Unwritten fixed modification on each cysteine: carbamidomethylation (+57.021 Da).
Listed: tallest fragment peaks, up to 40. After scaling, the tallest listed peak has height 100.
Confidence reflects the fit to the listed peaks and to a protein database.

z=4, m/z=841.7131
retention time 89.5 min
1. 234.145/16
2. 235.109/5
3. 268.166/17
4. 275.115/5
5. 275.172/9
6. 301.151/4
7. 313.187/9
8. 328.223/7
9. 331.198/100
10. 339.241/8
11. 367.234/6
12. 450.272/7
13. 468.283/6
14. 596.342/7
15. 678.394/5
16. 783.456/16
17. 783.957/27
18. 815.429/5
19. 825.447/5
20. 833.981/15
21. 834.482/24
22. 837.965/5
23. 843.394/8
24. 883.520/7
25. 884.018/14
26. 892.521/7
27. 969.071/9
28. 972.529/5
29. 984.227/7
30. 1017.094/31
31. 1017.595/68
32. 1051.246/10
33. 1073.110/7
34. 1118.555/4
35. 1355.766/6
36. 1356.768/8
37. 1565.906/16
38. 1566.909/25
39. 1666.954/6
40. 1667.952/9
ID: AKPSKVNSDFQEPGLVTPLGTLLRPLNSEAGK
How sure: about even, 60%
Lower-ranked matches: other (about even, 40%)
Precursor neutral mass: 3362.823 Da
Labelled peaks: 268.166 is PGL internal; 275.172 is y3; 301.151 is VNS internal; 313.187 is KPS internal; 328.223 is TLL internal; 367.234 is PGLV internal; 468.283 is PGLVT internal; 678.394 is y13(2+); 783.456 is y15(2+); 783.957 is y15(2+) iso1; 815.429 is y8; 833.981 is y16(2+); 834.482 is y16(2+) iso1; 883.520 is y17(2+); 884.018 is y17(2+) iso1; 1017.094 is y20(2+); 1017.595 is y20(2+) iso1; 1073.110 is y21-NH3(2+); 1355.766 is y13; 1356.768 is y13 iso1; 1565.906 is y15; 1566.909 is y15 iso1; 1666.954 is y16; 1667.952 is y16 iso1

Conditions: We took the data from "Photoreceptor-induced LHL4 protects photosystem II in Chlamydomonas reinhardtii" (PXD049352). The origin of the sample is Chlamydomonas reinhardtii. Proteins were digested with trypsin. Instrument = Orbitrap Exploris 480.